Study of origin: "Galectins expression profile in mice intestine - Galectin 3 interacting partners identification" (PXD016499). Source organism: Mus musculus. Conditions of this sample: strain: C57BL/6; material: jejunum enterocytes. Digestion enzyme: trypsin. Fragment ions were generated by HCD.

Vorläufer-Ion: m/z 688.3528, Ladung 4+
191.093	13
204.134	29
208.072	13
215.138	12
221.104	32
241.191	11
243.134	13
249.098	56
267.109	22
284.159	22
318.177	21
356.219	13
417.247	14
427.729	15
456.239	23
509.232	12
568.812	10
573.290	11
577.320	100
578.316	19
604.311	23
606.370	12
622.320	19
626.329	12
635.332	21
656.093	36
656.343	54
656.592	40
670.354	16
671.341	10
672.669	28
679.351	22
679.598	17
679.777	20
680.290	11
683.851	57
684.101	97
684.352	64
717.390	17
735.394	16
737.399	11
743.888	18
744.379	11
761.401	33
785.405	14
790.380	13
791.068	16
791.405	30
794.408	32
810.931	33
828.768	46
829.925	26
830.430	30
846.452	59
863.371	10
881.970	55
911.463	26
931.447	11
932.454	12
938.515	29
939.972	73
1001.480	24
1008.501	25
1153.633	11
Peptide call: [+42.0106]-SHIEIIHGYATFADGPRPTVEVNGK
How sure: 90%
Modified residues: acetylation on the N-terminus; Cleavages seen: 16 of 24; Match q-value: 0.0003; Source protein: Glutathione reductase, mitochondrial (Gsr, P47791); Protein's organism: Mus musculus; Precursor neutral mass: 2749.382 Da; Order not shown by the fragments: A13-D14, G15-E21, G24-K25
Matched peaks:
- y(2), 204.13
- int(IE-CO), 215.14
- int(IE), 243.13
- b(2)-H2O, 249.10
- b(2), 267.11
- y(3), 318.18
- int(IEI), 356.22
- y(4), 417.25
- b(7)-H2O^2, 427.73
- b(8)-H2O^2, 456.24
- b(4), 509.23
- y(11)-NH3^2, 568.81
- b(10)-H2O^2, 573.29
- y(11)^2, 577.32
- b(5)-H2O, 604.31
- b(5), 622.32
- y(24)^4, 656.09
- y(24)^4+i, 656.34
- y(24)^4+2i, 656.59
- y(13)^2, 670.35
- y(19)^3, 672.67
- precursor-H2O^4, 683.85
- precursor-NH3^4, 684.10
- precursor-NH3^4+i, 684.35
- b(6)-H2O, 717.39
- y(14)^2, 743.89
- y(15)-H2O^2, 785.41
- b(14)-H2O^2, 790.38
- y(22)^3, 791.07
- y(22)^3+i, 791.41
- y(15)^2, 794.41
- y(23)^3, 828.77
- y(16)^2, 829.93
- y(16)^2+i, 830.43
- y(17)^2, 911.46
- y(18)^2, 939.97
- y(19)^2, 1008.50
- y(11), 1153.63